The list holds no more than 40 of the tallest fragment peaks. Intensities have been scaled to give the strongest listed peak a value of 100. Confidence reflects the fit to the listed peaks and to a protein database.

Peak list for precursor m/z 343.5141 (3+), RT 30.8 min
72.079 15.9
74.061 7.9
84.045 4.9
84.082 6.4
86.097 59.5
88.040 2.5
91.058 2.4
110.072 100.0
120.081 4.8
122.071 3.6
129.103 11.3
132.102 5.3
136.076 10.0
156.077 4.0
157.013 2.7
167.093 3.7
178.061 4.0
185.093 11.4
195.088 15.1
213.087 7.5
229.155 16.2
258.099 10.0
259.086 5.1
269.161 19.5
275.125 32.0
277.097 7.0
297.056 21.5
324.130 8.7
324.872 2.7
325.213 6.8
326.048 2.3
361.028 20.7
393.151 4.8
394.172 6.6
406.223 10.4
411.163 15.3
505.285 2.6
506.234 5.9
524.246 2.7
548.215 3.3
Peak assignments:
72.079 V immonium
84.045 E-H2O immonium
86.097 L/I immonium
110.072 H immonium
132.102 y1
167.093 a2
195.088 b2
269.161 y2
275.125 internal HH
324.130 b3
393.151 b4-H2O
406.223 y3
411.163 b4
505.285 y4
506.234 b5-H2O
524.246 b5
Plausible peptides:
- GHESLVHHI	99%
PTMs: none | Error: +0.5 ppm | Protein match: DBH-like monooxygenase protein 1 (MOXD1, Q6UVY6) | Stretches of unproven order: G1-H2

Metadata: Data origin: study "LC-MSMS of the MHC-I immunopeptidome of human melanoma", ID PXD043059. The sample was prepared from Homo sapiens. Recorded for this sample: extract: MHC class I immunoprecipitated peptides. Was there a digestion step? No, the peptides were measured without protease treatment. Which instrument? orbitrap.